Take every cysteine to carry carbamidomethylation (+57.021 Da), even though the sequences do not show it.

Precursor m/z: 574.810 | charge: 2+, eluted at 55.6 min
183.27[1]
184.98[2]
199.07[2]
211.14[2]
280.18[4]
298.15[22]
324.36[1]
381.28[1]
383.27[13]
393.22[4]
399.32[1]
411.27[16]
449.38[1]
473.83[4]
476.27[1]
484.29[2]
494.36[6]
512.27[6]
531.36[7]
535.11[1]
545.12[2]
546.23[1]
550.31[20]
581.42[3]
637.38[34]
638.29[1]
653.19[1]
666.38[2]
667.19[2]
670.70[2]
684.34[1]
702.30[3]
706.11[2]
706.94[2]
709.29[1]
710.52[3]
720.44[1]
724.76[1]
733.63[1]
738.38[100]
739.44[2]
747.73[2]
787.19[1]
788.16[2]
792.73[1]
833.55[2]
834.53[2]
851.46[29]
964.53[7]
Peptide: SPLITSPMFR, probability 0.99
PTMs: none
Matched intensity: 85%
Cleavages seen: 6 of 9
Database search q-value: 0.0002
Order not fixed by the main ion series: P7-R10
Fragment assignments:
* 280.18 = b3-H2O
* 298.15 = b3
* 383.27 = a4
* 393.22 = b4-H2O
* 411.27 = b4
* 473.83 = y8-H2O 2+
* 494.36 = b5-H2O
* 512.27 = b5
* 531.36 = y9 2+
* 550.31 = y4
* 581.42 = b6-H2O
* 637.38 = y5
* 638.29 = y5 iso1
* 738.38 = y6
* 739.44 = y6 iso1
* 834.53 = y7-NH3
* 851.46 = y7
* 964.53 = y8

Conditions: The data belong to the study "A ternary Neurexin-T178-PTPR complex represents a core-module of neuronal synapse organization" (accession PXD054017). The study's record names Mus musculus and Rattus norvegicus. Conditions of this sample: material: brain membrane fraction; treatment: affinity purification with anti-NRX3; method: Orbitrap Elite, CID top10. The proteins had been digested by trypsin. Expect fragment mass errors of up to 0.5 m/z.